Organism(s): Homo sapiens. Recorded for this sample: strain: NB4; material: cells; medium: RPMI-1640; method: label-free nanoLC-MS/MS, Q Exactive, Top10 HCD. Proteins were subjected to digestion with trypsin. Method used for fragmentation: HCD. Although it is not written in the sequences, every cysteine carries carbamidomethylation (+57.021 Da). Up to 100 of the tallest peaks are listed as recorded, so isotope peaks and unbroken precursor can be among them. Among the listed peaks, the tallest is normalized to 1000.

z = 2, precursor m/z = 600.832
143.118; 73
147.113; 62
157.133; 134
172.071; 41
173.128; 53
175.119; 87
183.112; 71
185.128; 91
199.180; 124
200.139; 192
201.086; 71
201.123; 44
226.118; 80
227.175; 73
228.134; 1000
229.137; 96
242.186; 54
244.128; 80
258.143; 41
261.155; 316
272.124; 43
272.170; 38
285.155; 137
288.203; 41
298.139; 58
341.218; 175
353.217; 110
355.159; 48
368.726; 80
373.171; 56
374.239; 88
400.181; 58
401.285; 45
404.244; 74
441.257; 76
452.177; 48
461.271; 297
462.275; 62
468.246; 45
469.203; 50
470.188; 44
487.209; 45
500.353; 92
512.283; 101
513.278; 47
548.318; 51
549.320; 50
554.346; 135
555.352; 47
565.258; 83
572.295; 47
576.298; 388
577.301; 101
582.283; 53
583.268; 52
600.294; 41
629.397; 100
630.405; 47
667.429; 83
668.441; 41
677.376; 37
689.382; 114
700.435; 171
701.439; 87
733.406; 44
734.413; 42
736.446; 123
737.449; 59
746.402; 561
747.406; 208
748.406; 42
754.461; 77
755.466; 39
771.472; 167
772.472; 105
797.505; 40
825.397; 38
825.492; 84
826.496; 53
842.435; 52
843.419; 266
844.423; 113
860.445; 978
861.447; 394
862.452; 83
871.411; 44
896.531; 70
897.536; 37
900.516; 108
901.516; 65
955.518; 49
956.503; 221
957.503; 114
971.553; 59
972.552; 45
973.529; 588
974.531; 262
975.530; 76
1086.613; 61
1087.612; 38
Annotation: [(147.113, "y1 +K"), (261.155, "y2 +N"), (374.239, "y3 +I"), (461.271, "y4 +S"), (576.298, "y5 +D"), (689.382, "y6 +I"), (746.402, "y7 +G"), (860.445, "y8 +N"), (973.529, "y9 +L"), (1086.613, "y10 +I"), (228.134, "b2 +(+43.01)-AI"), (341.218, "b3 +L"), (512.283, "b5 +NG"), (244.128, "y2-NH3"), (842.435, "y8-H2O"), (843.419, "y8-NH3"), (955.518, "y9-H2O"), (956.503, "y9-NH3"), (200.139, "a2"), (172.071, "internal-NG"), (173.128, "internal-SI-CO"), (183.112, "internal-SI-H2O"), (199.180, "internal-IL-CO"), (201.123, "internal-SI"), (227.175, "internal-IL"), (285.155, "internal-LNG"), (373.171, "internal-GIDS"), (400.181, "internal-NGID"), (229.137, "b2 iso1"), (462.275, "y4 iso1"), (577.301, "y5 iso1"), (747.406, "y7 iso1"), (748.406, "y7 iso2"), (844.423, "y8-NH3 iso1"), (861.447, "y8 iso1"), (862.452, "y8 iso2"), (957.503, "y9-NH3 iso1"), (974.531, "y9 iso1"), (975.530, "y9 iso2"), (1087.612, "y10 iso1")]
Call: (+43.01)-AILNGIDSINK
Estimated confidence: very high, 99%
Next best: none
Mods: carbamylation on the N-terminus | Share of listed intensity explained: 66% | Bond coverage: 10 of 10 | Source protein: Structural maintenance of chromosomes protein 3 (SMC3, Q9UQE7) | Taxon: Homo sapiens | Observed mass: 1199.649 Da | Order not fixed by the main ion series: none